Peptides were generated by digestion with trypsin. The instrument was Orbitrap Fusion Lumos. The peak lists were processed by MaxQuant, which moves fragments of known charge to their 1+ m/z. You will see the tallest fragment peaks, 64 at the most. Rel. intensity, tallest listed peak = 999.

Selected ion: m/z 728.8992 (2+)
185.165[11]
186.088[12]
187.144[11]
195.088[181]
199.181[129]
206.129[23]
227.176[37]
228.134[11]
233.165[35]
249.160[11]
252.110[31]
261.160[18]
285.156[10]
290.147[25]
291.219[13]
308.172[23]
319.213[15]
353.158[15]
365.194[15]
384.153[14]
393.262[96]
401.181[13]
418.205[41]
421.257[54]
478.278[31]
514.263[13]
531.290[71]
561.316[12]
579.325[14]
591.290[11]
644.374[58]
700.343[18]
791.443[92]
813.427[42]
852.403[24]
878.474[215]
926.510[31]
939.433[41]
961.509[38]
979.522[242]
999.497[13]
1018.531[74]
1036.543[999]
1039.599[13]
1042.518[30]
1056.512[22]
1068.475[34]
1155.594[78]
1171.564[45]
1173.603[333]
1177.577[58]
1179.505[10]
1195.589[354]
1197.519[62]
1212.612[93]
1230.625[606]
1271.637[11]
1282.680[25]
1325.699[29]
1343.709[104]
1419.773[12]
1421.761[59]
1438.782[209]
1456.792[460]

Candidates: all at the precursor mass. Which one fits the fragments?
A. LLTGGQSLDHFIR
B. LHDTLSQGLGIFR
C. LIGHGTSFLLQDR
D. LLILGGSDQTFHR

Chosen: C (LIGHGTSFLLQDR).

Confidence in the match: 99%
Ions assigned:
195.09  int. GH
199.18  a2
227.18  b2
233.17  int. FL-CO
252.11  int. GHG
261.16  int. FL
290.15  y2
308.17  int. IGH
353.16  int. GHGT
365.19  int. IGHG
393.26  a4
401.18  y3-NH3
418.21  y3
421.26  b4
478.28  b5
514.26  y4-NH3
531.29  y4
561.32  b6-H2O
579.33  b6
644.37  y5
791.44  y6
813.43  b8
878.47  y7
926.51  b9
961.51  y8-H2O
979.52  y8
1018.53  y9-H2O
1036.54  y9
1039.60  b10
1155.59  y10-H2O
1173.60  y10
1212.61  y11-H2O
1230.63  y11
1282.68  b12
1325.70  y12-H2O
1343.71  y12
1456.79  p